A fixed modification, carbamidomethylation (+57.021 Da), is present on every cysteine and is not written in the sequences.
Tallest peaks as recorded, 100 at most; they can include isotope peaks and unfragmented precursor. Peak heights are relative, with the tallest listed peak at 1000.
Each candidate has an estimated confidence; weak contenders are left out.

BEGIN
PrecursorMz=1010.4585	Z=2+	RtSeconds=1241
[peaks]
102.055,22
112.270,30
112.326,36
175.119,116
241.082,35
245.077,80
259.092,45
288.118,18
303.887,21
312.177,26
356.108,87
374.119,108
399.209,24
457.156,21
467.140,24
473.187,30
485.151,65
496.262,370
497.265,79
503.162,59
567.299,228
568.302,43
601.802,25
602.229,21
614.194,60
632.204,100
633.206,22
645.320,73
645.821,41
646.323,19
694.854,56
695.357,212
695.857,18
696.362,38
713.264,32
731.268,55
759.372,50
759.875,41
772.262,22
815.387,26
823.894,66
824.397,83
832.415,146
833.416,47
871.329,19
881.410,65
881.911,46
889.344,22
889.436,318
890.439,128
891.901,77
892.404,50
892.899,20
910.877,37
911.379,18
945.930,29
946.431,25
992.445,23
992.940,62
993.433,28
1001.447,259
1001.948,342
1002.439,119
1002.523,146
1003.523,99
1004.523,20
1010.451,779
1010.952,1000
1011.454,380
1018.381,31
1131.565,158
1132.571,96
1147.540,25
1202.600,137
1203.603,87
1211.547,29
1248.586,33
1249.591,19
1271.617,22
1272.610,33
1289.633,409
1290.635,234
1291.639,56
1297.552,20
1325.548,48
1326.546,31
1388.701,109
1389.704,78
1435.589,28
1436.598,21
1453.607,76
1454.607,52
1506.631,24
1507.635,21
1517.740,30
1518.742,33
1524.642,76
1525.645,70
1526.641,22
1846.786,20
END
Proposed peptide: EEDEEVSAELGHQAPSHR (prob. 0.99)
Formula: C82H126N26O34 | Calculated monoisotopic mass: 2018.8930 Da | Matched intensity: 92% | Bond coverage: 17 of 17 | Protein match: Sarcoplasmic reticulum histidine-rich calcium-binding protein (HRC, P23327) | Location: 425-442 | Protein's organism: Homo sapiens | Neutral mass: 2018.902 Da | Residues whose order the peaks leave open: none
Labelled peaks:
| m/z | ion |
|---|---|
| 102.055 | a_1 |
| 175.119 | y_1 |
| 241.082 | b_2-H2O |
| 245.077 | internal ED |
| 259.092 | b_2 |
| 288.118 | internal SAE |
| 312.177 | y_2 |
| 356.108 | b_3-H2O |
| 374.119 | b_3 |
| 399.209 | y_3 |
| 473.187 | internal DEEV |
| 485.151 | b_4-H2O |
| 496.262 | y_4 |
| 497.265 | y_4 isotope |
| 503.162 | b_4 |
| 567.299 | y_5 |
| 568.302 | y_5 isotope |
| 601.802 | y_11²⁺ |
| 614.194 | b_5-H2O |
| 632.204 | b_5 |
| 633.206 | b_5 isotope |
| 645.320 | y_12²⁺ |
| 645.821 | y_12²⁺ isotope |
| 646.323 | y_12²⁺ 2nd isotope |
| 694.854 | y_13²⁺ |
| 695.357 | y_6 |
| 696.362 | y_6 isotope |
| 713.264 | b_6-H2O |
| 731.268 | b_6 |
| 759.372 | y_14²⁺ |
| 759.875 | y_14²⁺ isotope |
| 815.387 | y_7-NH3 |
| 823.894 | y_15²⁺ |
| 824.397 | y_15²⁺ isotope |
| 832.415 | y_7 |
| 833.416 | y_7 isotope |
| 871.329 | b_8-H2O |
| 881.410 | y_16²⁺ |
| 881.911 | y_16²⁺ isotope |
| 889.344 | b_8 |
| 889.436 | y_8 |
| 890.439 | y_8 isotope |
| 945.930 | y_17²⁺ |
| 946.431 | y_17²⁺ isotope |
| 1001.447 | parent-H2O²⁺ |
| 1001.948 | parent-H2O²⁺ isotope |
| 1002.523 | y_9 |
| 1003.523 | y_9 isotope |
| 1004.523 | y_9 2nd isotope |
| 1010.451 | parent²⁺ |
| 1010.952 | parent²⁺ isotope |
| 1011.454 | parent²⁺ 2nd isotope |
| 1018.381 | b_9 |
| 1131.565 | y_10 |
| 1132.571 | y_10 isotope |
| 1202.600 | y_11 |
| 1203.603 | y_11 isotope |
| 1271.617 | y_12-H2O |
| 1272.610 | y_12-NH3 |
| 1289.633 | y_12 |
| 1290.635 | y_12 isotope |
| 1291.639 | y_12 2nd isotope |
| 1297.552 | a_12 |
| 1325.548 | b_12 |
| 1326.546 | b_12 isotope |
| 1388.701 | y_13 |
| 1389.704 | y_13 isotope |
| 1435.589 | b_13-H2O |
| 1436.598 | b_13-H2O isotope |
| 1453.607 | b_13 |
| 1454.607 | b_13 isotope |
| 1506.631 | b_14-H2O |
| 1507.635 | b_14-H2O isotope |
| 1517.740 | y_14 |
| 1518.742 | y_14 isotope |
| 1524.642 | b_14 |
| 1525.645 | b_14 isotope |
| 1526.641 | b_14 2nd isotope |

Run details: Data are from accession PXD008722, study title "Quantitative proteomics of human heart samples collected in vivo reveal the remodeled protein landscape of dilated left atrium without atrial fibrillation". Species of origin: Homo sapiens. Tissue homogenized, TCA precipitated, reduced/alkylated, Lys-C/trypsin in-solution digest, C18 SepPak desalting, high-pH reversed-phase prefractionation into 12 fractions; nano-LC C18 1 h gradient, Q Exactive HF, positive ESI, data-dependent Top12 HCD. Sample conditions: material: right atrium biopsy; clinical group: mitral valve regurgitation; fraction: 5. Proteins were subjected to digestion with trypsin. Fragmented by HCD.